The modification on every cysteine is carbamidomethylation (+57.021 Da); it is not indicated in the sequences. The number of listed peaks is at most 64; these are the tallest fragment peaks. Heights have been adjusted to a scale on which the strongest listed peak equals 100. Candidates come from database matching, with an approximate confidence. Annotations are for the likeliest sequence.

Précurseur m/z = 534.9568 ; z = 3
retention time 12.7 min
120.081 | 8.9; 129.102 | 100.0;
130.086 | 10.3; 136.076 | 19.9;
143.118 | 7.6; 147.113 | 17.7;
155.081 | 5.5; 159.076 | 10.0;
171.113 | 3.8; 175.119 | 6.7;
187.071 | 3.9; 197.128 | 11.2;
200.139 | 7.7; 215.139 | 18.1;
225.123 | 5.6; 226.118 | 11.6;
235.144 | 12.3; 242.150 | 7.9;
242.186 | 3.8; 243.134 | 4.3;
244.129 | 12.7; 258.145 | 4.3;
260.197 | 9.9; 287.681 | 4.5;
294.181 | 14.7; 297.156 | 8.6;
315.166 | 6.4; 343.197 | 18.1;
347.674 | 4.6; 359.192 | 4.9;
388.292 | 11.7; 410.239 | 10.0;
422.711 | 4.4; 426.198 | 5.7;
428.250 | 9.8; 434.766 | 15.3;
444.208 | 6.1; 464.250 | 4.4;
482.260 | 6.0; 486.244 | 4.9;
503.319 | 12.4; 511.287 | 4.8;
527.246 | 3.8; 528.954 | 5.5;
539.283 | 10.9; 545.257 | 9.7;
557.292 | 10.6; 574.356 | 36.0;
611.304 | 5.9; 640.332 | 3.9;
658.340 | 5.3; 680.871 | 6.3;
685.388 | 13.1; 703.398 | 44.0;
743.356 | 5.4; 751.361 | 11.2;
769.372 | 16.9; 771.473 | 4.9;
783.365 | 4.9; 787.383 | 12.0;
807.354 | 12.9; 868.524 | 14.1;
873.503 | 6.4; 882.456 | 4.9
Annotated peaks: 147.113 [y1+], 260.197 [y2+], 388.292 [y3+], 503.319 [y4+], 574.356 [y5+], 287.681 [y5++], 703.398 [y6+], 873.503 [y8+], 680.871 [y12++], 243.134 [b2+], 787.383 [b7+], 129.102 [y1-H2O+], 130.086 [y1-NH3+], 242.186 [y2-H2O+], 685.388 [y6-H2O+], 343.197 [y6-H2O++], 428.250 [y8-H2O++], 225.123 [b2-H2O+], 482.260 [b4-H2O+], 611.304 [b5-H2O+], 769.372 [b7-H2O+], 882.456 [b8-H2O+], 215.139 [a2+], 528.954 [prec-H2O+++], 143.118 [int(GL-CO)], 159.076 [int(TG)], 171.113 [int(GL)], 187.071 [int(AD)], 244.129 [int(DK)], 258.145 [int(KE)], 315.166 [int(ADK)], 444.208 [int(EADK)]
Matches:
1. ELKEETGLEADKIK | 99%
PTMs: none; Formula: C69H119N17O26; Theoretical neutral mass: 1601.8512 Da; Precursor mass error: -1.6 ppm; Share of listed intensity explained: 62%; Source protein: NUDIX hydrolase (Cthe_0674, A3DD80); Protein positions: 91-104; Organism: Acetivibrio thermocellus

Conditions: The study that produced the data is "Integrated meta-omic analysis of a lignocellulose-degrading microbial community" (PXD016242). The sample: organism: SEM1b microbial consortium (Ruminiclostridium thermocellum, Coprothermobacter proteolyticus, Methanothermobacter thermautotrophicus and others); material: cells from culture; medium: spruce cellulose medium; time: 13 h. Digestion enzyme: trypsin. Setup: Q Exactive, HCD.